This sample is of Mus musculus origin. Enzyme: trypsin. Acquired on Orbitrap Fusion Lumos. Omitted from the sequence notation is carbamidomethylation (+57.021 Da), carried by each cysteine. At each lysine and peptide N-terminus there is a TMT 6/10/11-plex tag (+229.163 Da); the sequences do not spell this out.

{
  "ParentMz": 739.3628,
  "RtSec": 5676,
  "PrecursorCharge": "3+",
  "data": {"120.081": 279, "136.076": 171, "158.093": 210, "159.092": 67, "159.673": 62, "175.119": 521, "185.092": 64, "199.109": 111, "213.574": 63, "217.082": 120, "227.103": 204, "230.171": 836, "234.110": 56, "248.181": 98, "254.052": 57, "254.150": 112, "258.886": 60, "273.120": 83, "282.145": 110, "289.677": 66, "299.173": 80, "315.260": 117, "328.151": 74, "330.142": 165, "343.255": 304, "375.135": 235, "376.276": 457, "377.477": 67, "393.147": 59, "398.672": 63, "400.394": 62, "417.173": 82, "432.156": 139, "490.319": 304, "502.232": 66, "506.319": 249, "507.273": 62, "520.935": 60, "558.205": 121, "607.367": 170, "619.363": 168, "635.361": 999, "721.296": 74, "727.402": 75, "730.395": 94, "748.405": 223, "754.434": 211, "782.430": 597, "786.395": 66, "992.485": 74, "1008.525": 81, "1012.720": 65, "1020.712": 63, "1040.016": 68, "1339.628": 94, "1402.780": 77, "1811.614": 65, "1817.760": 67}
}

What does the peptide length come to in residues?
Peptide length = 14 residues.

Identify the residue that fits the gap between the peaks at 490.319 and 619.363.
Observed 129.044, residue mass 129.043, matched to glutamate (E).

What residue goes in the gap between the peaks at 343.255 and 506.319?
The gap is 163.064, which matches tyrosine (Y), residue mass 163.063.

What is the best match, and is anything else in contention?
IYEFPETDDEEENK 99%

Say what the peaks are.
imm F	120.08
imm Y	136.08
int(PE-CO)	199.11
int(TD)	217.08
int(PE)	227.10
cleaved tag	230.17
a1	315.26
int(PET)	328.15
b1	343.26
y1	376.28
y2	490.32
b2	506.32
int(PETDD)	558.21
a3	607.37
y3	619.36
b3	635.36
y4-H2O	730.40
y4	748.41
a4	754.43
b4	782.43
b6	1008.53
b9	1339.63